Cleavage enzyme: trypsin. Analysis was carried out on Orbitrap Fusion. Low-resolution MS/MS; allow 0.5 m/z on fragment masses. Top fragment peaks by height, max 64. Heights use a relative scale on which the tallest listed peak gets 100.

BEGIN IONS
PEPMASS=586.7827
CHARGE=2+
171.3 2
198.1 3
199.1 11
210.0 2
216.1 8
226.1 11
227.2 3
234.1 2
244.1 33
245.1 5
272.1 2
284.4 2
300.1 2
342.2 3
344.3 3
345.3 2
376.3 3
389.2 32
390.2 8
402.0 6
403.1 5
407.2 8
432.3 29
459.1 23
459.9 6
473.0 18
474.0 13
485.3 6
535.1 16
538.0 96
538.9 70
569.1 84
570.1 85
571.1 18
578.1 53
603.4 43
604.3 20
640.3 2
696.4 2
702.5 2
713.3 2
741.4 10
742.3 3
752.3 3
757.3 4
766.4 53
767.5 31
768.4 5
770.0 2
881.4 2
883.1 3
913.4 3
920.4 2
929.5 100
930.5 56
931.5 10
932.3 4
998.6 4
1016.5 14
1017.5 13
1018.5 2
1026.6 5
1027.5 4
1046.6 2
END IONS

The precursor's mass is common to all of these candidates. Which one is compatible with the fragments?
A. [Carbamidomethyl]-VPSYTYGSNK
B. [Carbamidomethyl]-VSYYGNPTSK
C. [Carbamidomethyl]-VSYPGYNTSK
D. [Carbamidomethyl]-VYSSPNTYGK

The answer is B. Matched ions (b and y): 5 for A, 11 for B, 7 for C and 4 for D.

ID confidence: high
Annotation: y8 (929.5) | b4 (570.1) | y8 iso1 (930.5) | p-H2O 2+ (578.1) | y7 (766.4) | y6 (603.4) | b2 (244.1) | b3-H2O (389.2) | y7 iso1 (767.5) | y4 (432.3) | y6 iso1 (604.3) | b4 iso1 (571.1) | y9 (1016.5) | b2-H2O (226.1) | b6 (741.4) | a2 or y2-H2O (216.1) | b3 (407.2) | b9 (1026.6) | b6 iso1 (742.3) | y2 (234.1)